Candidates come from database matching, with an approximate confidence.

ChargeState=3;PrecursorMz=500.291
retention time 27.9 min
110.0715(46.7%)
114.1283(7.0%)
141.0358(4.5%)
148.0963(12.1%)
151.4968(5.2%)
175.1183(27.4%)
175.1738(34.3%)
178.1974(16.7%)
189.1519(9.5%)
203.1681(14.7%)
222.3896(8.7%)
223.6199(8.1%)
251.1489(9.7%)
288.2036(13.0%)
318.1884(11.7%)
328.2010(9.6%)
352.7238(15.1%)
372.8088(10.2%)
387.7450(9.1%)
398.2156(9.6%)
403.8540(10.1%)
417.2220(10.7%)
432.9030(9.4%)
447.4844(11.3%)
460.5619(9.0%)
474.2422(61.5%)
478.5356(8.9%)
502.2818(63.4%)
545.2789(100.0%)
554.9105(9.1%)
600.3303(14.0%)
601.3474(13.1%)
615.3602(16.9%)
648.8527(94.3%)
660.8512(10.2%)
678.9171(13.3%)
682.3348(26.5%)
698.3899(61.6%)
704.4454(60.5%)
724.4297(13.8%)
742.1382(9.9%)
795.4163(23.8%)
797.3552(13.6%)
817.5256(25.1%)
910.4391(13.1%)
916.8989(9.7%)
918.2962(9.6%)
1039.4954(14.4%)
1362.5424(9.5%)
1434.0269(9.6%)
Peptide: (me2+4)-AVPK(me2+4)EDIHAGGGGAR
Match probability: 0.90
Elemental formula: C64H99[2H]8N21O20
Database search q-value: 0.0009
Protein's organism: Mus musculus
Precursor neutral mass: 1497.851 Da
Residues the ladder does not order: G11-A14
Labelled peaks:
110.0715  imm. H
175.1183  y1+
175.1738  a2+
203.1681  b2+
251.1489  int(IH)
352.7238  b6++
398.2156  y9++
417.2220  y5+
432.9030  y13+++
474.2422  y6+
502.2818  int(PK(me2+4)ED)
545.2789  y7+
600.3303  y12++
648.8527  y13++
682.3348  y8+
698.3899  y14++
704.4454  b6+
795.4163  y9+
817.5256  b7+
910.4391  y10+
1039.4954  y11+

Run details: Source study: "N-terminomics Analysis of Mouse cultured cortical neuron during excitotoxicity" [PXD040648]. This sample is of Mus musculus origin. Sample details: strain: C57BL/6; material: primary cortical neurons (embryonic, 7 days in vitro); medium: neurobasal medium with B27; extract: N-terminal peptide enrichment (TAILS); fraction: fraction 1. Peptides were generated by digestion with trypsin. Acquired on LTQ Orbitrap with HCD.